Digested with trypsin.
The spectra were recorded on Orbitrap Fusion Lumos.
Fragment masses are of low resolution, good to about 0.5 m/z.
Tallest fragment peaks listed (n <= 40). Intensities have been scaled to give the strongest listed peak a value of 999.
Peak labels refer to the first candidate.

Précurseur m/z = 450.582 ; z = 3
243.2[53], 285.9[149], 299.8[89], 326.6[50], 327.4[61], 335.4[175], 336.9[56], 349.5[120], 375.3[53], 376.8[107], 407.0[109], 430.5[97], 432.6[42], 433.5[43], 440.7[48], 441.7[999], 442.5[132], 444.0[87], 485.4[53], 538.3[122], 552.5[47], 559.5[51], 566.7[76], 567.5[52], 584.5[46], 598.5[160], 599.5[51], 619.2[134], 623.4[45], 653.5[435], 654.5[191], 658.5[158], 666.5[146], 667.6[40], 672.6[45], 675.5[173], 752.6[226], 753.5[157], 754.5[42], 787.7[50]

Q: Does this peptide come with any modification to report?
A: Nope.

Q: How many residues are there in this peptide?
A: 11 residues long.

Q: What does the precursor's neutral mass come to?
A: Computed: 1348.724 Da. Method: (m/z − 1.00728) × 3.

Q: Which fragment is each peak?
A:
653.5	y5
752.6	y6
654.5	y5 M+1
598.5	b5
619.2	y10++
538.3	y4 or b9++
349.5	b6++
407.0	b7++
376.8	y6++
299.8	b5++
327.4	y5++
485.4	b4
375.3	y3
599.5	b5 M+1
433.5	y7++

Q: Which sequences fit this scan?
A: IKNELVDYVEK (99%)